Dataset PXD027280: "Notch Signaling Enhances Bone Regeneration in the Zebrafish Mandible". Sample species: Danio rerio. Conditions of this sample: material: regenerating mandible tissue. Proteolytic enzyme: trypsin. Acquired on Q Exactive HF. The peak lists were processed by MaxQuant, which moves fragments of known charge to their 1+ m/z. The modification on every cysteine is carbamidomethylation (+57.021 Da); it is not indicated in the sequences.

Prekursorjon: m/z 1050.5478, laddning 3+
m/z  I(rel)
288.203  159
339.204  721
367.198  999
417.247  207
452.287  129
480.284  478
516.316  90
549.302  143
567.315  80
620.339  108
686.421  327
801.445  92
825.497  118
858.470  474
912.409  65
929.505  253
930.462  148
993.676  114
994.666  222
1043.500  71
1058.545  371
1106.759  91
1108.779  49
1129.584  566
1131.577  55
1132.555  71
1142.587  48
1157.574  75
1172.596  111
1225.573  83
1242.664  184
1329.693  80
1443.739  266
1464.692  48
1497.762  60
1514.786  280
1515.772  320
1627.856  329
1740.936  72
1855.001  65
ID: [Gln->pyro-Glu]-QAAIISAEGDSQAALLIANSLAEAGDGLVELR (prob. 0.99)
Molecular formula: C135H225N37O49; Mass error: -1.1 ppm; Matched intensity: 80%; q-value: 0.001; Source protein: Prohibitin 1 isoform X1 (phb, A0AC58IDC6); Residues: 207-238; Measured neutral mass: 3148.622 Da; Residues the ladder does not order: Q1-I4, A7-A13, A14-L15, G27-L28, L31-R32
Fragment ions:
367.198	b4
339.204	a4
1129.584	y11
480.284	b5
858.470	y8
1058.545	y10
1627.856	y16
686.421	y6
1514.786	y15
1443.739	y14
929.505	y9
417.247	y3
1242.664	y12
288.203	y2
549.302	b6-H2O
452.287	a5
620.339	b7-H2O
801.445	y7
516.316	y4
1225.573	b13
1329.693	y13
567.315	b6
1740.936	y17
1497.762	y15-NH3